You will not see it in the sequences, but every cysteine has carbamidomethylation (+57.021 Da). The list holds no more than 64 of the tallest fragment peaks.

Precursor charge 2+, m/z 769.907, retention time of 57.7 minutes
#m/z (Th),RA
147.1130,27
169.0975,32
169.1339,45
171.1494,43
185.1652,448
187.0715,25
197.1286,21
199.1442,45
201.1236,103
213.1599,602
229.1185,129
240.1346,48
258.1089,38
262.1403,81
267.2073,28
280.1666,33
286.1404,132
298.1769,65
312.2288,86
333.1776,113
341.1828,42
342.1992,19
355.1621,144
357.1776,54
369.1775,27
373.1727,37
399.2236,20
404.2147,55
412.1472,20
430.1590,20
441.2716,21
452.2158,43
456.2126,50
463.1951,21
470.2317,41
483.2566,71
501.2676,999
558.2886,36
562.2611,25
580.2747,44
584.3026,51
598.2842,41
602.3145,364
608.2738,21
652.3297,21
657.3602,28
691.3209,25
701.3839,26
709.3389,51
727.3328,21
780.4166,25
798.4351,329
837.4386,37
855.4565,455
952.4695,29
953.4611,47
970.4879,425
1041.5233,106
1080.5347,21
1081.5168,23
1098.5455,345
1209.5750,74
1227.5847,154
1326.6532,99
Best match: IVVEGAN(+0.98)GPVTPAADK - near certain
Modified residues: deamidation on N7 | Elemental formula: C67H111N17O24 | Explained intensity: 90% | Bond coverage: 14 of 15 | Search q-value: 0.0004 | Order taken from the database: I1-V2
Labelled peaks:
mz,ion
147.11,y1
169.10,PA internal
169.13,PV-CO internal
171.15,VV-CO internal
185.17,a2
187.07,EG internal
197.13,PV internal
199.14,VV internal
201.12,VT internal
213.16,b2
229.12,VE internal
240.13,PAA internal
258.11,EGA internal
262.14,y2
280.17,PVT-H2O internal
286.14,VEG internal
298.18,PVT internal
312.23,b3
333.18,y3
341.18,TPAA internal
355.16,PAAD internal
357.18,VEGA internal
369.18,N(+0.98)GPV internal
404.21,y4
441.27,b4
483.26,y5-H2O
501.27,y5
584.30,y6-H2O
602.31,y6
701.38,y7
798.44,y8
855.46,y9
952.47,y10-H2O
953.46,y10-NH3
970.49,y10
1041.52,y11
1080.53,y12-H2O
1081.52,y12-NH3
1098.55,y12
1209.58,y13-H2O
1227.58,y13
1326.65,y14

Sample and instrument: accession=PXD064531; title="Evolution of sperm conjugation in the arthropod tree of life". The digest was prepared with trypsin. The instrument used was Orbitrap Fusion Lumos.